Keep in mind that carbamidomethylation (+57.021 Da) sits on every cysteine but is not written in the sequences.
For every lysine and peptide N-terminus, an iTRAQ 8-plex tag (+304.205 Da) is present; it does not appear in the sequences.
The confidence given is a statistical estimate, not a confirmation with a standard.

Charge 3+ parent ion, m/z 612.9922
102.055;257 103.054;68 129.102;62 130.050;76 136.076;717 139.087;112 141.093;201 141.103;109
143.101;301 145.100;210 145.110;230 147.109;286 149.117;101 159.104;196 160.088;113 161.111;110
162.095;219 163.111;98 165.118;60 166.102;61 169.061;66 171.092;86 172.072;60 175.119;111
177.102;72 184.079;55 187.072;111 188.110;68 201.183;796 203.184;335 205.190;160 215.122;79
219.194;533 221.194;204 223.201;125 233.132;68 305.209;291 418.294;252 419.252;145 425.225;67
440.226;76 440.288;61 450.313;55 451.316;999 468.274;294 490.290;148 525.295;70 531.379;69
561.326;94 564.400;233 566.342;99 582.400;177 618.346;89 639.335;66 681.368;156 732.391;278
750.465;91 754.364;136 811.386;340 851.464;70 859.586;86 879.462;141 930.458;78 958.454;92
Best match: YGNDGFEGEIK
Confidence: 99%
PTMs: only the fixed ones | Molecular formula: C68[13C]14H125N19[15N]2O26 | Precursor error: +1.8 ppm | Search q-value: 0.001 | Protein match: glutamate synthase (ferredoxin) (glsF, B0JJU1) | Residues: 1312-1322 | Organism: Microcystis aeruginosa | Observed mass: 1835.955 Da
Assigned peaks:
102.055;257 [imm(E)] 103.054;68 [?] 129.102;62 [?] 130.050;76 [?] 136.076;717 [imm(Y)] 139.087;112 [?] 141.093;201 [?] 141.103;109 [?]
143.101;301 [?] 145.100;210 [?] 145.110;230 [?] 147.109;286 [?] 149.117;101 [?] 159.104;196 [?] 160.088;113 [?] 161.111;110 [?]
162.095;219 [?] 163.111;98 [?] 165.118;60 [?] 166.102;61 [?] 169.061;66 [?] 171.092;86 [?] 172.072;60 [?] 175.119;111 [?]
177.102;72 [?] 184.079;55 [?] 187.072;111 [?] 188.110;68 [?] 201.183;796 [?] 203.184;335 [?] 205.190;160 [?] 215.122;79 [?]
219.194;533 [?] 221.194;204 [?] 223.201;125 [?] 233.132;68 [?] 305.209;291 [intact tag] 418.294;252 [?] 419.252;145 [?] 425.225;67 [?]
440.226;76 [?] 440.288;61 [?] 450.313;55 [?] 451.316;999 [y1] 468.274;294 [b1] 490.290;148 [?] 525.295;70 [b2] 531.379;69 [?]
561.326;94 [?] 564.400;233 [y2] 566.342;99 [?] 582.400;177 [?] 618.346;89 [?] 639.335;66 [b3] 681.368;156 [?] 732.391;278 [?]
750.465;91 [y4] 754.364;136 [b4] 811.386;340 [b5] 851.464;70 [?] 859.586;86 [?] 879.462;141 [?] 930.458;78 [a6] 958.454;92 [b6]

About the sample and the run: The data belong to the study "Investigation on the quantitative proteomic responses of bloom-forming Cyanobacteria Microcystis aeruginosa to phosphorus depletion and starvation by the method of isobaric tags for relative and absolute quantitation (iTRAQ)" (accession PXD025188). Biological source: Microcystis aeruginosa. Conditions of this sample: strain: FACHB-905; material: cells; medium: BG-11 with varied phosphorus; time: 7 days; mixed conditions: phosphorus 5.4 mg/L (2 replicates), 0.054 mg/L (3 replicates), 0 mg/L (3 replicates); fraction: SCX fraction 7. The sample was digested using trypsin. The spectra come from Q Exactive HF, and fragmentation was by HCD.